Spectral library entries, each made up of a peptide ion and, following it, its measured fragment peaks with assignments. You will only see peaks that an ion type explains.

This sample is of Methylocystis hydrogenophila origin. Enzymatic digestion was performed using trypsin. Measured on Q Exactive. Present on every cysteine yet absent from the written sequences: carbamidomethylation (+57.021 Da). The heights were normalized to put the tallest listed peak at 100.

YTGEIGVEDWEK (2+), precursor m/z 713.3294
862.393 = 100 [y7]; 136.076 = 95 [imm Y]
237.123 = 76 [a2]; 1161.542 = 73 [y10]
975.477 = 47 [y8]; 265.118 = 40 [b2]
288.119 = 22 [internal TGE]; 451.182 = 21 [b4]
1262.592 = 20 [y11]; 304.129 = 19 [b3-H2O]
805.374 = 15 [y6]; 423.187 = 13 [y7-NH3++]
247.108 = 12 [b2-H2O]; 300.156 = 11 [internal GEI]
187.071 = 9 [internal GE]; 147.113 = 9 [y1]
1104.518 = 8 [y9]; 322.140 = 8 [b3]
433.170 = 7 [b4-H2O]; 159.077 = 7 [internal TG]
401.202 = 5 [internal TGEI]; 215.138 = 4 [internal EI-CO]
243.134 = 4 [internal EI]; 130.086 = 4 [y1-NH3]
159.092 = 4 [imm W]; 488.243 = 3 [y8++]
171.113 = 3 [internal IG]; 1143.529 = 2 [y10-H2O]
357.176 = 2 [internal GEIG]; 1244.574 = 2 [y11-H2O]
1086.514 = 2 [y9-H2O]; 270.109 = 2 [internal TGE-H2O]
704.330 = 2 [p-H2O++]; 957.470 = 2 [y8-H2O]
ID confidence: 0.99

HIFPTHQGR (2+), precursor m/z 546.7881
842.427 = 100 [y7]; 223.155 = 97 [a2]
110.072 = 68 [imm H]; 251.150 = 57 [b2]
695.359 = 52 [y6]; 380.208 = 35 [b3-H2O]
86.097 = 23 [imm L/I]; 955.507 = 18 [y8]
175.119 = 11 [y1]; 398.218 = 11 [b3]
232.141 = 8 [y2]; 348.183 = 6 [y6++]
825.399 = 4 [y7-NH3]; 120.081 = 4 [imm F]
421.716 = 4 [y7++]; 84.045 = 4 [imm Q-NH3]
537.782 = 4 [p-H2O++]; 598.308 = 2 [y5]
186.087 = 2 [internal QG]; 360.197 = 2 [y3]
483.235 = 1 [internal FPTH]
ID confidence: 0.99

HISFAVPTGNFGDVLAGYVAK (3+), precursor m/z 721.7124
655.356 = 100 [b6]; 992.540 = 50 [y10]
556.288 = 35 [b5]; 608.341 = 31 [y6]
251.150 = 26 [b2]; 537.303 = 23 [y5]
223.155 = 20 [a2]; 370.171 = 19 [internal PTGN]
627.362 = 18 [a6]; 820.493 = 15 [y8]
218.150 = 15 [y2]; 935.523 = 13 [y9]
754.889 = 13 [y15++]; 1024.521 = 13 [b10]
517.240 = 11 [internal PTGNF]; 317.218 = 10 [y3]
1139.609 = 10 [y11]; 637.345 = 10 [b6-H2O]
1310.669 = 7 [y13]; 586.299 = 7 [b11++]
746.380 = 7 [y15-NH3++]; 1343.633 = 6 [b13]
910.481 = 6 [b9]; 391.197 = 6 [internal AGYV]
480.281 = 5 [y4]; 528.294 = 5 [a5]
320.125 = 5 [internal FGD]
ID confidence: 0.99

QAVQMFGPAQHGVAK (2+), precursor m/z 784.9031
864.468 = 100 [y9]; 1011.537 = 76 [y10]
299.171 = 70 [b3]; 1142.578 = 58 [y11]
776.396 = 53 [p-NH3++]; 200.103 = 49 [b2]
410.203 = 48 [b4-NH3]; 775.898 = 43 [p-H2O++]
807.446 = 43 [y8]; 282.144 = 30 [b3-NH3]
511.300 = 30 [y5]; 1253.613 = 29 [y12-NH3]
228.134 = 27 [internal VQ]; 1270.634 = 25 [y12]
172.108 = 23 [a2]; 541.245 = 22 [b5-NH3]
374.240 = 20 [y4]; 182.093 = 19 [b2-H2O]
627.311 = 18 [y12-NH3++]; 218.150 = 18 [y2]
427.229 = 18 [b4]; 409.219 = 17 [b4-H2O]
155.082 = 16 [internal GP]; 1369.707 = 15 [y13]
129.102 = 14 [y1-H2O]; 147.113 = 13 [y1]
281.160 = 12 [b3-H2O]; 617.792 = 10 [b12-H2O++]
685.357 = 10 [y13++]; 558.272 = 9 [b5]
540.258 = 8 [b5-H2O]; 183.076 = 8 [b2-NH3]
260.106 = 8 [internal QM]; 506.272 = 8 [y10++]
702.844 = 7 [b14-H2O++]; 491.237 = 7 [internal PAQHG]
667.327 = 7 [b13-H2O++]; 703.337 = 6 [b14-NH3++]
635.819 = 6 [y12++]; 130.086 = 6 [y1-NH3]
571.796 = 5 [y11++]; 120.081 = 5 [imm F]
110.071 = 5 [imm H]; 407.175 = 5 [internal QMF]
359.175 = 4 [internal VQM]
ID confidence: 0.99

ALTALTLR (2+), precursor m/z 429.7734
86.097 = 100 [imm L/I]; 157.134 = 83 [a2]
674.419 = 59 [y6]; 185.128 = 33 [b2]
502.335 = 29 [y4]; 573.372 = 25 [y5]
389.251 = 16 [y3]; 175.119 = 15 [y1]
173.092 = 10 [internal TA]; 145.097 = 9 [internal TA-CO]
286.176 = 9 [b3]; 385.250 = 9 [y7-H2O++]
420.770 = 8 [p-H2O++]; 268.165 = 8 [b3-H2O]
74.061 = 8 [imm T]; 215.138 = 5 [internal LT]
339.204 = 4 [b4-H2O]; 288.203 = 4 [y2]
328.709 = 3 [y6-H2O++]; 155.082 = 3 [internal TA-H2O]
656.412 = 3 [y6-H2O]; 271.178 = 2 [y2-NH3]
187.144 = 2 [internal LT-CO]; 158.093 = 2 [y1-NH3]
ID confidence: 0.99

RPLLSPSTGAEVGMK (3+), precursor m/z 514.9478
567.362 = 100 [b5]; 691.344 = 52 [y7]
480.329 = 42 [b4]; 549.351 = 35 [b5-H2O]
792.392 = 26 [y8]; 335.175 = 21 [y3]
367.246 = 20 [b3]; 879.425 = 19 [y9]
733.436 = 18 [b7-H2O]; 434.244 = 18 [y4]
129.102 = 18 [y1-H2O]; 147.113 = 17 [y1]
539.367 = 16 [a5]; 563.287 = 15 [y5]
634.323 = 13 [y6]; 751.450 = 12 [b7]
452.335 = 12 [a4]; 130.086 = 11 [y1-NH3]
175.119 = 11 [b3-H2O++]; 488.742 = 10 [y10++]
284.184 = 10 [b5++]; 185.092 = 10 [internal SP]
157.097 = 9 [internal VG]; 167.082 = 6 [internal SP-H2O]
976.485 = 6 [y10]; 254.161 = 6 [b2]
723.447 = 6 [a7]; 159.077 = 5 [internal TG]
278.154 = 5 [y2]; 774.376 = 5 [y8-H2O]
129.066 = 5 [internal GA]
ID confidence: 0.99